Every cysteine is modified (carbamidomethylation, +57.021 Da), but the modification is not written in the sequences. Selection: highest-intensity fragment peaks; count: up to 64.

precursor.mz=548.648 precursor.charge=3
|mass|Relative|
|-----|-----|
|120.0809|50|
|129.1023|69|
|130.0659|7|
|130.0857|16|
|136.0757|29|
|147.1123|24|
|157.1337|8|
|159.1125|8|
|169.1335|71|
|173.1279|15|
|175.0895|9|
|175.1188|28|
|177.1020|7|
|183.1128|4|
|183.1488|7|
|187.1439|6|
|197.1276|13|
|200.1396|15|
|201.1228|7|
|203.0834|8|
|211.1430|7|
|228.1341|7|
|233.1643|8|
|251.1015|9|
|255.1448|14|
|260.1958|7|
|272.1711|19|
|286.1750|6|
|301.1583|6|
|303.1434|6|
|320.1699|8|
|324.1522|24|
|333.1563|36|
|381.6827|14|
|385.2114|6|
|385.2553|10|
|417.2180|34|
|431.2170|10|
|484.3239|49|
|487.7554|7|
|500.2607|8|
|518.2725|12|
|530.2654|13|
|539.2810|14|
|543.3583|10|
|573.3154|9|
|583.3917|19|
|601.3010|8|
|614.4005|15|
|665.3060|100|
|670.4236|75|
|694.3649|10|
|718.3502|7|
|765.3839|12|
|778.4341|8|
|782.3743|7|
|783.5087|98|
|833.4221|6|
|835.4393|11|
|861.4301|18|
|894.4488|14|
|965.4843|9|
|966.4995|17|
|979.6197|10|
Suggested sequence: YRPTM(+15.99)PVLSVVIPR (prob. 0.50); or YRPTM(+15.99)PVISVVIPR (prob. 0.50)
Measured neutral mass: 1642.922 Da
What each peak is (best match):
665.3060	b5
783.5087	y7
670.4236	y6
169.1335	int. PV-CO
484.3239	y4
333.1563	b5^2
136.0757	immonium Y
175.1188	y1
324.1522	b5-H2O^2
272.1711	y2
583.3917	y5
861.4301	b7
173.1279	int. LS-CO
255.1448	y2-NH3
381.6827	b6^2
197.1276	int. PV
518.2725	b4
979.6197	y9
431.2170	b7^2
385.2553	y3
320.1699	b2
500.2607	b4-H2O
183.1488	int. IP-CO
487.7554	b8^2
201.1228	int. LS
211.1430	int. IP
286.1750	int. SVV
303.1434	b2-NH3
183.1128	int. LS-H2O

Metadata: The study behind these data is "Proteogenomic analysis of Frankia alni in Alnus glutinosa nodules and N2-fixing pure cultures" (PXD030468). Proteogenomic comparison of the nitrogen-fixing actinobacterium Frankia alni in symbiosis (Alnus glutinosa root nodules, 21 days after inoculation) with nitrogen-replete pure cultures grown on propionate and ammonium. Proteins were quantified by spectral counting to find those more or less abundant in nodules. Sample details: organism: Frankia alni; strain: ACN14a. The peptides result from digestion with trypsin. Acquisition instrument: Q Exactive HF.